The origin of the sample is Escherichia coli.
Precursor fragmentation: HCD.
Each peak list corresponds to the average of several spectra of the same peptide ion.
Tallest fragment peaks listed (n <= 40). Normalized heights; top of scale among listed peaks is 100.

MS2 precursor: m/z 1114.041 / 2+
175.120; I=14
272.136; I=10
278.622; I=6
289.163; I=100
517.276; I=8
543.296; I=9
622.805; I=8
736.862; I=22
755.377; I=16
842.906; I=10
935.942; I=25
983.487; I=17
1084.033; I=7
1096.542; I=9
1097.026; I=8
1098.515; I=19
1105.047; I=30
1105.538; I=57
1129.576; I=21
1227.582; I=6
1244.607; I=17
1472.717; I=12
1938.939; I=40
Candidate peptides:
#1 KVEWPDLDDAQRQELDNR, fairly high
Modifications: none | Formula: C94H147N29O34 | Calculated monoisotopic mass: 2226.0665 Da | Intensity explained: 94% | Bonds covered: 8 of 17 | Residues the ladder does not order: K1-E3, P5-D6, L7-D8, A10-E14, L15-D16
Peaks accounted for: {"y2": 289.163, "p-17^2+": 1105.538, "b16": 1938.939, "p-18^2+": 1105.047, "y15^2+": 935.942, "y12^2+": 736.862, "y9": 1129.576, "b9": 1098.515, "b8": 983.487, "y10": 1244.607, "b6": 755.377, "y1": 175.120, "y12": 1472.717, "y14^2+": 842.906, "y2-17": 272.136, "b4": 543.296, "y10^2+": 622.805, "y4": 517.276, "y10-17": 1227.582}